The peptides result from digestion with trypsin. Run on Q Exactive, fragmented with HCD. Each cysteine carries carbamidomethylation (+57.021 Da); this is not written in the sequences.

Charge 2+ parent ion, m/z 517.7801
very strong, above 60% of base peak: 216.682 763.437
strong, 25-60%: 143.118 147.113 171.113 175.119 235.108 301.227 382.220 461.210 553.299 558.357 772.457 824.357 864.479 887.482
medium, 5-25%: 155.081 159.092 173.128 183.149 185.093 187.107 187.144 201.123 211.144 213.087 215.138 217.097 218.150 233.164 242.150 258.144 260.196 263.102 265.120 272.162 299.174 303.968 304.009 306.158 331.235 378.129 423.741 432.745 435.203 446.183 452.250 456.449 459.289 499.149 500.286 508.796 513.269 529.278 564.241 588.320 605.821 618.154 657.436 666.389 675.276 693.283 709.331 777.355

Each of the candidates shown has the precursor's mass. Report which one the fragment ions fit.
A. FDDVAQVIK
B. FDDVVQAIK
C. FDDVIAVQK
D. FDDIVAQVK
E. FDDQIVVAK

Candidate B.

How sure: high
Assigned peaks: 147.11 is y1 +K | 260.20 is y2 +I | 331.24 is y3 +A | 459.29 is y4 +Q | 558.36 is y5 +V | 657.44 is y6 +V | 772.46 is y7 +D | 887.48 is y8 +D | 263.10 is b2 +FD | 378.13 is b3 +D | 235.11 is a2